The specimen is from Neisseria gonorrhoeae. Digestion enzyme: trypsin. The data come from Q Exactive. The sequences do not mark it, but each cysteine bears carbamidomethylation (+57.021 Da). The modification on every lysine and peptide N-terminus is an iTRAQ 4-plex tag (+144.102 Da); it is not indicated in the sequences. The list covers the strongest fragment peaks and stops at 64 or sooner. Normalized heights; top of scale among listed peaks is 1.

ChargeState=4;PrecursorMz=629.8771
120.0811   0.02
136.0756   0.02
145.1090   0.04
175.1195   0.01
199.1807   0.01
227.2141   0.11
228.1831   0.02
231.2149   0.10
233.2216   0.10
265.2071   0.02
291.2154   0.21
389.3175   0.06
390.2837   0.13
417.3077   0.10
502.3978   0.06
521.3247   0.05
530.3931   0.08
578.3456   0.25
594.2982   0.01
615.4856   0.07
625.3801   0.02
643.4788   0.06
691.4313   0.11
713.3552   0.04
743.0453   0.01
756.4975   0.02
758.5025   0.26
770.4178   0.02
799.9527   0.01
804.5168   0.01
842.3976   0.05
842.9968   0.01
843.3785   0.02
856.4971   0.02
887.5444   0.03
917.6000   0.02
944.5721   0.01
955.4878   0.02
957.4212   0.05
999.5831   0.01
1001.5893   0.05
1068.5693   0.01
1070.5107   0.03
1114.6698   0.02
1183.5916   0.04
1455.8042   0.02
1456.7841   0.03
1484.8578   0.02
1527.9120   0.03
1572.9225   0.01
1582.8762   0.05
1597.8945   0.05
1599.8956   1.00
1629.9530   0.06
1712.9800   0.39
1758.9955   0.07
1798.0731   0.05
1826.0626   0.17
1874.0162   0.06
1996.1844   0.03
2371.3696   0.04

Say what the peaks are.
ion	m/z
y1 +K	291.22
y2 +V	390.28
y3 +M	521.32
y4 +G	578.35
y5 +I	691.43
y6 +I	804.52
y7 +I	917.60
y13	1572.92
y14 +G	1629.95
y15 +E	1759.00
y16 +D	1874.02
b1 +K	417.31
b2 +I	530.39
b3 +I	643.48
b4 +D	758.50
b5 +E	887.54
b6 +G	944.57
b7 +G	1001.59
b8 +L	1114.67
b11 +VRD	1484.86
b12 +D	1599.90
b13 +I	1712.98
b14 +I	1826.06
b16 +IG	1996.18
b12-NH3	1582.88
a2	502.40
a3	615.49
a14	1798.07
p-H2O(4+)	625.38
whole tag	145.11

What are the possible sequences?
KIIDEGGLVRDDIIIGMVK, probability 99%

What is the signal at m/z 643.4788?
Assignment for m/z 643.4788: b3, i.e. the first 3 residues (KII), charge 1+.

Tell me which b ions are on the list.
b1, b2, b3, b4, b5, b6, b7, b8, b11, b12, b13, b14 and b16.

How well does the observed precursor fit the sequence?
Calculated m/z 629.8766 implies an error of +0.8 ppm.